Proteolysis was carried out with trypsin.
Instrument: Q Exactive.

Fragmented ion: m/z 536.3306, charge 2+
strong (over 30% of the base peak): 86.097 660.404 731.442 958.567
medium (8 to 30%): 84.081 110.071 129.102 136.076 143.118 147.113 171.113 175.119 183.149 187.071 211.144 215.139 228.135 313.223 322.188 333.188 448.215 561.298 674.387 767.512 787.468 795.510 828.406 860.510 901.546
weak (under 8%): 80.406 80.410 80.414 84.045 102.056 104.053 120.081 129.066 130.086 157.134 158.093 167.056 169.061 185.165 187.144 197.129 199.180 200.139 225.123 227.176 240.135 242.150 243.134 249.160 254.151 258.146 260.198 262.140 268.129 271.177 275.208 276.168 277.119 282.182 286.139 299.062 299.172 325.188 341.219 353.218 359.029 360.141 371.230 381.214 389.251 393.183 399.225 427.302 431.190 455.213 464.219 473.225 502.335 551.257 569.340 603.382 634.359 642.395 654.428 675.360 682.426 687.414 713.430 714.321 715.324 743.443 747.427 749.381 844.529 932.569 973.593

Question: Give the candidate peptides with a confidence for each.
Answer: IGGIAGTIITR
Certainty: very strong
Other possibilities: none

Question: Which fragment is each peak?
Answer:
86.097: immonium L/I
731.442: y7
958.567: y10
660.404: y6
228.135: b3
215.139: TI internal
313.223: a4
143.118: a2
901.546: y9
171.113: b2
175.119: y1
200.139: a3
603.382: y5
197.129: TI-H2O internal
713.430: y7-H2O
299.172: GGIA internal
199.180: II-CO internal
502.335: y4
389.251: y3
844.529: y8
227.176: II internal
242.150: GIA internal
642.395: y6-H2O
129.066: AG internal
158.093: y1-NH3
341.219: b4
276.168: y2
187.144: TI-CO internal